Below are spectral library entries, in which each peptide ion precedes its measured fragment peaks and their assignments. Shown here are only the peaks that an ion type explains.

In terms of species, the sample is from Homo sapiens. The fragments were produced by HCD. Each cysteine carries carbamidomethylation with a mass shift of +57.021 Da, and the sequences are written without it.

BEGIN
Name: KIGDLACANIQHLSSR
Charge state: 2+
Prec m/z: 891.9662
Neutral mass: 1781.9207
n, m/z, RA, ion
1, 101.071, 86, immonium Q
2, 110.071, 362, immonium H
3, 175.118, 448, y1
4, 286.140, 326, int. IGD
5, 349.182, 545, y3
6, 357.177, 248, int. GDLA
7, 397.209, 94, b4-NH3
8, 414.235, 585, b4
9, 462.272, 391, y4
10, 570.360, 78, a6
11, 598.354, 205, b6
12, 599.323, 684, y5
13, 628.816, 97, y11(2+)
14, 710.362, 111, y6-NH3
15, 727.381, 489, y6
16, 771.378, 360, y14(2+)
17, 840.455, 347, y7
18, 882.956, 218, precursor-H2O(2+)
19, 883.455, 469, precursor-NH3(2+)
20, 954.502, 438, y8
21, 1025.539, 468, y9
22, 1056.534, 97, b10
23, 1168.558, 103, y10-NH3
24, 1184.597, 94, b11
25, 1185.582, 999, y10
26, 1239.602, 95, y11-NH3
27, 1256.612, 867, y11
28, 1321.671, 188, b12
29, 1369.695, 617, y12
30, 1434.762, 77, b13
31, 1541.742, 370, y14
END
Estimated probability: 0.99

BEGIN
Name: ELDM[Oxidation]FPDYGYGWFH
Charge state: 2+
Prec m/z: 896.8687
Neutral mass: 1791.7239
n, m/z, RA, ion
1, 110.072, 320, immonium H
2, 120.081, 148, immonium F
3, 136.076, 178, immonium Y
4, 156.077, 399, y1
5, 159.091, 174, immonium W
6, 213.087, 43, int. PD
7, 215.139, 169, a2
8, 225.123, 115, b2-H2O
9, 263.069, 470, int. DM[Oxidation]
10, 303.145, 174, y2
11, 340.150, 364, b3-H2O
12, 358.160, 150, b3
13, 376.151, 118, int. PDY
14, 433.169, 46, int. PDYG
15, 487.185, 601, b4-H2O
16, 489.226, 43, y3
17, 505.196, 143, b4
18, 546.247, 204, y4
19, 709.313, 145, y5
20, 766.334, 244, y6
21, 929.394, 265, y7
22, 1044.431, 95, y8
23, 1123.468, 95, y9-H2O
24, 1141.477, 999, y9
25, 1288.553, 172, y10
END
Estimated probability: 0.99

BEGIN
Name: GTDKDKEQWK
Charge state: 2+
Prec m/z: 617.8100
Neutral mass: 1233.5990
n, m/z, RA, ion
1, 129.102, 999, y1-H2O
2, 130.086, 293, y1-NH3
3, 131.081, 76, a2
4, 141.065, 209, b2-H2O
5, 147.113, 565, y1
6, 159.077, 61, b2
7, 159.091, 319, immonium W
8, 244.128, 264, int. DK
9, 256.092, 184, b3-H2O
10, 333.192, 510, y2
11, 384.185, 86, b4-H2O
12, 402.200, 67, b4
13, 443.238, 190, y3-H2O
14, 444.222, 230, y3-NH3
15, 461.245, 91, y3
16, 481.261, 425, y7(2+)
17, 499.209, 73, b5-H2O
18, 517.222, 269, b5
19, 538.776, 401, y8(2+)
20, 544.753, 118, b9(2+)
21, 572.283, 172, y4-H2O
22, 590.290, 218, y4
23, 608.803, 975, precursor-H2O(2+)
24, 645.318, 67, b6
25, 718.395, 506, y5
26, 756.345, 239, b7-H2O
27, 774.361, 108, b7
28, 815.403, 84, y6-H2O
29, 833.415, 717, y6
30, 885.399, 68, b8-NH3
31, 902.416, 291, b8
32, 961.510, 114, y7
33, 1070.493, 99, b9-H2O
34, 1071.480, 103, b9-NH3
35, 1076.524, 317, y8
36, 1088.494, 181, b9
END
Estimated probability: 0.99

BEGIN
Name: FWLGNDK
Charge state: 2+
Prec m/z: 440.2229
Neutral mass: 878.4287
n, m/z, RA, ion
1, 120.081, 999, immonium F
2, 129.103, 183, y1-H2O
3, 130.087, 78, y1-NH3
4, 147.113, 136, y1
5, 159.092, 414, immonium W
6, 171.113, 49, int. LG
7, 172.072, 35, int. GN
8, 230.078, 44, int. ND
9, 244.131, 50, y2-H2O
10, 245.114, 24, y2-NH3
11, 262.141, 238, y2
12, 272.176, 79, int. WL-CO
13, 285.157, 71, int. LGN
14, 287.100, 59, int. GND
15, 300.171, 25, int. WL
16, 306.161, 590, a2
17, 334.156, 252, b2
18, 358.173, 39, y3-H2O
19, 359.157, 94, y3-NH3
20, 376.184, 145, y3
21, 400.184, 213, int. LGND
22, 415.194, 23, y4-H2O
23, 416.178, 62, y4-NH3
24, 433.205, 467, y4
25, 528.278, 72, y5-H2O
26, 529.265, 80, y5-NH3
27, 546.290, 921, y5
28, 715.344, 25, y6-NH3
29, 732.368, 124, y6
END
Estimated probability: 0.99

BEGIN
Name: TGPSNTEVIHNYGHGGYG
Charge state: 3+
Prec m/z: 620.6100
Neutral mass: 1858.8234
n, m/z, RA, ion
1, 110.072, 967, immonium H
2, 131.082, 350, a2
3, 136.076, 744, immonium Y
4, 159.076, 473, b2
5, 239.103, 496, y2
6, 472.195, 406, int. HNYG
7, 481.198, 429, y9(2+)
8, 490.204, 360, y5
9, 529.223, 324, y10-NH3(2+)
10, 547.226, 353, y6
11, 567.925, 947, y16(3+)
12, 628.293, 382, int. PSNTEV
13, 651.797, 273, y12(2+)
14, 702.316, 310, y13(2+)
15, 710.287, 402, y7
16, 759.341, 339, y14(2+)
17, 793.853, 274, y15-H2O(2+)
18, 794.352, 293, y15-NH3(2+)
19, 802.855, 740, y15(2+)
20, 803.358, 906, y15(2+) 13C
21, 824.331, 733, y8
22, 851.381, 265, y16(2+)
23, 961.387, 999, y9
24, 1074.474, 580, y10
25, 1173.539, 316, y11
END
Estimated probability: 0.90

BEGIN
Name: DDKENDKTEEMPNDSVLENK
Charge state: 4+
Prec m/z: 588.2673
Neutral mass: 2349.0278
n, m/z, RA, ion
1, 129.103, 347, y1-H2O
2, 147.113, 73, y1
3, 212.103, 277, int. PN
4, 231.098, 41, int. TE
5, 243.136, 38, int. LE
6, 244.131, 103, y2-NH3
7, 261.157, 412, y2
8, 327.131, 352, int. PND
9, 372.190, 199, y3-H2O
10, 390.199, 221, y3
11, 414.163, 33, int. PNDS
12, 499.750, 67, y9-NH3(2+)
13, 503.284, 999, y4
14, 508.259, 275, y9(2+)
15, 602.249, 108, b5
16, 602.353, 371, y5
17, 602.755, 235, b10(2+)
18, 659.274, 100, b11-H2O(2+)
19, 659.769, 129, b11-NH3(2+)
20, 668.275, 320, b11(2+)
21, 689.386, 318, y6
22, 717.273, 123, b6
23, 804.414, 240, y7
24, 831.342, 93, b14(2+)
25, 866.347, 101, b15-NH3(2+)
26, 901.439, 31, y8-NH3
27, 918.459, 137, y8
28, 1015.507, 109, y9
29, 1204.503, 78, b10
30, 1335.545, 154, b11
END
Estimated probability: 0.99